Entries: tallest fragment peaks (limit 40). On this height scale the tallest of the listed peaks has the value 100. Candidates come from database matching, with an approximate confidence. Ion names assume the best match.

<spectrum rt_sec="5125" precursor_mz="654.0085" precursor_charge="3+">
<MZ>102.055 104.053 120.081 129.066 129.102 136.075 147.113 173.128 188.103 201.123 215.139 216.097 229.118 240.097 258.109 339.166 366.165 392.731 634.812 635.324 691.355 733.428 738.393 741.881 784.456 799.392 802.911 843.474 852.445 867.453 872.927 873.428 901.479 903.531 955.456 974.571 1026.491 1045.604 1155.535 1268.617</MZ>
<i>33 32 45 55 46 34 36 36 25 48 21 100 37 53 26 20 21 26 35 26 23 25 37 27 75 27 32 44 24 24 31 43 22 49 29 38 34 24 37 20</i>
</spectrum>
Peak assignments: y8 = 784.46, b2 = 201.12, y1-H2O = 129.10, a2 = 173.13, y1 = 147.11, imm(Y) = 136.08, imm(E) = 102.06, imm(M) = 104.05, y8++ = 392.73
First choice: TVIVEPYENMPAAEVGLK
Est. probability: 60%
Probably mixed in: TNFDTLLEAGC(+57.02)HFGHLK, charge 3, m/z 653.98; its peaks: b2 = 216.10, y8 = 955.46, y9 = 1026.49, y10 = 1155.54, y11 = 1268.62

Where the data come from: The digestion used trypsin. How were the spectra acquired? On Orbitrap Exploris 480, using HCD.